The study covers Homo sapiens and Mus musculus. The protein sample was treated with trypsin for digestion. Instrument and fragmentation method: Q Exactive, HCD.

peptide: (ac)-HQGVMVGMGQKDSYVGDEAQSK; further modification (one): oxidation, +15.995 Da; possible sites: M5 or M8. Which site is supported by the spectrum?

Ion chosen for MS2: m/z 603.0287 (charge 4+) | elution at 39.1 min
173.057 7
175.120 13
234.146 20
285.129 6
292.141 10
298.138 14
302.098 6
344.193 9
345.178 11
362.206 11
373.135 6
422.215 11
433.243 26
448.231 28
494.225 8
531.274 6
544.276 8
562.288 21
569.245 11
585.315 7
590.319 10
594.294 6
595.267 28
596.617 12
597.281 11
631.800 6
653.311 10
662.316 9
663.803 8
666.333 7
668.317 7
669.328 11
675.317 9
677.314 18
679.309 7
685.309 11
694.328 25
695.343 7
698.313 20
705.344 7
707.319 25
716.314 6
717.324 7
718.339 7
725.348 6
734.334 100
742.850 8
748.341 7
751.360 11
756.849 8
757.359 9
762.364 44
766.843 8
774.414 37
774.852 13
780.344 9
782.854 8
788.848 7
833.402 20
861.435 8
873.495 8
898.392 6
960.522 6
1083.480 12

Position of the modification: M8. Written out: (ac)-HQGVMVGM(ox)GQKDSYVGDEAQSK. The assignment to M8 agrees with b5++ at 298.138, b5 at 595.267 and b6 at 694.328, while the assignment to M5 does not.

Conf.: very high, 99%
Fragment assignments: [(734.33, "y7"), (595.27, "b5"), (433.24, "y4"), (707.32, "b13++"), (694.33, "b6"), (562.29, "y5"), (234.15, "y2"), (698.31, "b13-H2O++"), (833.40, "y8"), (677.31, "y6"), (298.14, "b5++"), (1083.48, "b10"), (597.28, "b11-H2O++"), (345.18, "y3-NH3"), (751.36, "b7"), (362.21, "y3"), (344.19, "y3-H2O"), (780.34, "b14-NH3++"), (663.80, "b12++"), (494.23, "int. KDSY"), (544.28, "y5-H2O"), (788.85, "b14++"), (173.06, "int. GD"), (898.39, "b8"), (373.14, "int. GDEA"), (302.10, "int. GDE")]